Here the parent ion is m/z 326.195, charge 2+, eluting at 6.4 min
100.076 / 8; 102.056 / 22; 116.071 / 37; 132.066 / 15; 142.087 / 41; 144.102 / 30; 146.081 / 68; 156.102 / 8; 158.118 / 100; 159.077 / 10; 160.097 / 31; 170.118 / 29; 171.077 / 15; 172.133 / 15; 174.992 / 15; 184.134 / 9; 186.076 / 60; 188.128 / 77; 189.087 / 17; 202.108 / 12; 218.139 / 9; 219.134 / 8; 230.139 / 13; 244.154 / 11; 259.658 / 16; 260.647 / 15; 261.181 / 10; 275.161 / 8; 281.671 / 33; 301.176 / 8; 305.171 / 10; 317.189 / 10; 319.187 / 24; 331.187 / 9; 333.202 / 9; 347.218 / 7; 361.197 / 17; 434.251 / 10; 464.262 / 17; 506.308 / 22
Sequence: none found
Observed mass: 650.375 Da

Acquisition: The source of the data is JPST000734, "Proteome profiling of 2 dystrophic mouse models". The biological source of the sample is Mus musculus. Sample conditions: strain: C57BL/6 background; material: tibialis anterior muscle; health: mixed: healthy and Duchenne muscular dystrophy models; time: 16 weeks of age; multiplexed genotypes: wild type, mdx, mdx52 (3 mice each); fraction: IEF fraction 63. Proteins were proteolysed with trypsin. Note that the data were acquired on Q Exactive with HCD fragmentation.